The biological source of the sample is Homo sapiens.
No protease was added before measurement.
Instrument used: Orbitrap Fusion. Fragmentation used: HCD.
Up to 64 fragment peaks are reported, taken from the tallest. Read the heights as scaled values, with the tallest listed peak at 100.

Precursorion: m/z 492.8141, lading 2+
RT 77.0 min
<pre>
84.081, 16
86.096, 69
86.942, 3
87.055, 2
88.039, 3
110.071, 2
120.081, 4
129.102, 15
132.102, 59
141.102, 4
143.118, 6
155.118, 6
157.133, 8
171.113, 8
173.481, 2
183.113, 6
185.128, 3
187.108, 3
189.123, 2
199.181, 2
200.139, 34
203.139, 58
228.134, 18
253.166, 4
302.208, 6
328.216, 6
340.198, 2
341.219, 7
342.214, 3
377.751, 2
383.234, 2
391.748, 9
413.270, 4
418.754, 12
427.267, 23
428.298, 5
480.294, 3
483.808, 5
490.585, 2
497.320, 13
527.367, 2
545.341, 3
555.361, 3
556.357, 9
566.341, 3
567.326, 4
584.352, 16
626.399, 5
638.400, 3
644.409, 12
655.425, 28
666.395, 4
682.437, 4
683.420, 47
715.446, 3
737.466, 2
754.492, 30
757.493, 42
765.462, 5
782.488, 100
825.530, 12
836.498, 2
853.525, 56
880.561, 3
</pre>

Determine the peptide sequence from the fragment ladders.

The neutral mass of the precursor (m/z 492.8141, 2+) is 983.614 Da.

y ions read from the C-terminal end; the starting point is water plus a proton (19.018):
y1 132.102: +113.084 = L/I
y2 203.139: +71.037 = A
y3 302.208: +99.069 = V
y(n) 644.409: +342.201 = a gap, left open
y(n) 757.493: +113.084 = L/I
MH+ exceeds the last y ion by 227.13, corresponding to a mass that would fit A + R, or L/I + N, or Q + V

b ladder as read from the N-terminus, with a proton (1.007) as the base:
b2 228.134: +227.127 = a mass that would fit A + R, or L/I + N, or Q + V
b3 341.219: +113.085 = L/I
b4 497.320: +156.101 = R
b5 584.352: +87.032 = S
b6 683.420: +99.068 = V
b7 782.488: +99.068 = V
b8 853.525: +71.037 = A
Mass difference, last b ion to MH+ minus H2O: 113.09 = L/I

From these steps alone: <gap 227.127>LRSVVAL. Each L may be isoleucine.

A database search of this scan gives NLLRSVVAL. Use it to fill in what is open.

Gap 227.127 -> NL (227.127)
The peptide's calculated mass is 983.613 Da.

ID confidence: 99%
Fragment assignments:
132.102	y1
203.139	y2
302.208	y3
644.409	y6
757.493	y7
228.134	b2
341.219	b3
497.320	b4
584.352	b5
683.420	b6
342.214	b6++
782.488	b7
391.748	b7++
853.525	b8
427.267	b8++
185.128	y2-H2O
626.399	y6-H2O
480.294	b4-NH3
566.341	b5-H2O
567.326	b5-NH3
666.395	b6-NH3
765.462	b7-NH3
383.234	b7-NH3++
836.498	b8-NH3
418.754	b8-NH3++
87.055	a1
200.139	a2
556.357	a5
655.425	a6
754.492	a7
825.530	a8
483.808	prec-H2O++
143.118	internal-VA-CO
171.113	internal-VA
187.108	internal-SV
86.096	imm. L/I